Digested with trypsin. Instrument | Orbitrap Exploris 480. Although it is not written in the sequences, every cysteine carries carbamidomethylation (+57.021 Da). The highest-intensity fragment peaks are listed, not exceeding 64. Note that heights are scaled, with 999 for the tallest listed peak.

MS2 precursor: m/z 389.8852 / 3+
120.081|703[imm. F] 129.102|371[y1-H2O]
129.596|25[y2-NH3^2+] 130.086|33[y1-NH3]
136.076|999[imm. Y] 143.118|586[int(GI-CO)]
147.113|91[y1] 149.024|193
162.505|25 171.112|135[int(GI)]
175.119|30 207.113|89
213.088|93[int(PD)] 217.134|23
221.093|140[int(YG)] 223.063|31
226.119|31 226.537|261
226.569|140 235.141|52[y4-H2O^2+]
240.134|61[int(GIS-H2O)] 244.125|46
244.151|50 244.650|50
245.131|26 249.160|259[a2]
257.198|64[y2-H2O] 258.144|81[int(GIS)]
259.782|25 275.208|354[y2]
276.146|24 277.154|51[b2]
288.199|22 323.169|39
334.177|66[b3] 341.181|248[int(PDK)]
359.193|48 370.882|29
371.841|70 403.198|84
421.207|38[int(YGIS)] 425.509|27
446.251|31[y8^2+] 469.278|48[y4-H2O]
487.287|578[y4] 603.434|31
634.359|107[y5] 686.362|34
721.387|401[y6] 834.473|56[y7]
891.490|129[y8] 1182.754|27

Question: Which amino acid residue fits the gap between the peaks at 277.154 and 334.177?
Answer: A difference of 57.023 is observed; it matches glycine (G), residue mass 57.021.

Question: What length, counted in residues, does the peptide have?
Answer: Peptide length = 10 residues.

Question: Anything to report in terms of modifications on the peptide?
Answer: No modifications to list.

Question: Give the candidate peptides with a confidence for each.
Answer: IYGISFPDKK, 99%